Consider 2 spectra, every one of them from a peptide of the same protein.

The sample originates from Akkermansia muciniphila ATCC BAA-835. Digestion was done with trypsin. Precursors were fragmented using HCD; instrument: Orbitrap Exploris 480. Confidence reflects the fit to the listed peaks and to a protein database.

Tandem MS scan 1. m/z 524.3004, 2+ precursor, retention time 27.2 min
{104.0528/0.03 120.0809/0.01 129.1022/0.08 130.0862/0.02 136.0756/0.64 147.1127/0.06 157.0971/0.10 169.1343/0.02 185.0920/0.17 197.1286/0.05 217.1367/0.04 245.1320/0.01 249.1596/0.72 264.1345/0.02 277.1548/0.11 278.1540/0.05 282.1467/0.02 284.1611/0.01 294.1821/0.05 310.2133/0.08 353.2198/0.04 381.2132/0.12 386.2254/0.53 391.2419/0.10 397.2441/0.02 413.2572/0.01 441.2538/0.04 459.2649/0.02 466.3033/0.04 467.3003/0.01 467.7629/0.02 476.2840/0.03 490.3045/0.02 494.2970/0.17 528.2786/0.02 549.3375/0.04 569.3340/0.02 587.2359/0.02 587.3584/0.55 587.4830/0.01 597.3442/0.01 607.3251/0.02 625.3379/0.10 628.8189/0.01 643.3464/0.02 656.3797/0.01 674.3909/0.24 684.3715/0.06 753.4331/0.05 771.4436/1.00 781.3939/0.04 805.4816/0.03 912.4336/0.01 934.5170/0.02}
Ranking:
* LYPSPVLMK, probability 0.99
Identified fragments: 771.4436 (y7), 249.1596 (a2), 136.0756 (Imm-Y), 587.3584 (y5), 386.2254 (y7++), 674.3909 (y6), 185.0920 (internal PS), 494.2970 (internal PSPVL), 381.2132 (internal PSPV), 277.1548 (b2), 625.3379 (internal PSPVLM), 157.0971 (internal PS-CO), 391.2419 (y3), 129.1022 (y1-H2O), 310.2133 (internal PVL), 147.1127 (y1), 197.1286 (internal PV), 278.1540 (y2), 294.1821 (y5++), 753.4331 (y7-H2O), 441.2538 (internal PVLM), 217.1367 (internal LM-CO), 104.0528 (Imm-M), 264.1345 (internal PSP-H2O), 490.3045 (y4), 282.1467 (internal PSP), 397.2441 (internal SPVL), 169.1343 (internal PV-CO), 130.0862 (y1-NH3), 284.1611 (internal SPV), 245.1320 (internal LM), 656.3797 (y6-H2O)

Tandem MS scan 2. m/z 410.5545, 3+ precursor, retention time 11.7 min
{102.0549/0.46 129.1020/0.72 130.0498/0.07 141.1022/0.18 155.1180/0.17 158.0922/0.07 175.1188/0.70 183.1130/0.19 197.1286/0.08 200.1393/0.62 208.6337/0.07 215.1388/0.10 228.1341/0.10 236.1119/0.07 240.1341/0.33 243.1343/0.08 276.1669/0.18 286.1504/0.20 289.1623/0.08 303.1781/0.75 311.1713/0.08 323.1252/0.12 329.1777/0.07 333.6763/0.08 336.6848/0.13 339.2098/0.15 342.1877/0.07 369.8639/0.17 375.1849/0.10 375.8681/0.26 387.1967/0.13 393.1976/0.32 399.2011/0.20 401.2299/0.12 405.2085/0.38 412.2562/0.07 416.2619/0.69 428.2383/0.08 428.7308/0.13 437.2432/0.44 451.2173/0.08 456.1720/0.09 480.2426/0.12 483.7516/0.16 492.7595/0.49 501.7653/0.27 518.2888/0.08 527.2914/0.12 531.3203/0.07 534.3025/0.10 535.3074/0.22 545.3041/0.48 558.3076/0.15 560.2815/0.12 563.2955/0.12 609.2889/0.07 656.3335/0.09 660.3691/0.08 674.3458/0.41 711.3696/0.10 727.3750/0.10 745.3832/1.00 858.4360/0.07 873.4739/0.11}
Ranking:
* NLEKAEELQR, probability 0.99
Identified fragments: 745.3832 (y6), 303.1781 (y2), 175.1188 (y1), 416.2619 (y3), 200.1393 (a2), 492.7595 (y8-H2O++), 545.3041 (y4), 102.0549 (Imm-E), 437.2432 (y7++), 674.3458 (y5), 501.7653 (y8++), 286.1504 (y2-NH3), 558.3076 (y9++), 428.7308 (y7-NH3++), 527.2914 (y4-H2O), 873.4739 (y7), 228.1341 (b2), 727.3750 (y6-H2O), 215.1388 (internal LE-CO), 656.3335 (y5-H2O), 243.1343 (internal LE), 428.2383 (y7-H2O++), 329.1777 (a3), 158.0922 (y1-NH3), 208.6337 (y3++)

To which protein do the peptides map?
Polyphosphate kinase (ppk, B2UQN5).

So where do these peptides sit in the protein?
NLEKAEELQR (403-412), LYPSPVLMK (495-503).

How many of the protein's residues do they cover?
Coverage: 19 of 695 residues, 3%.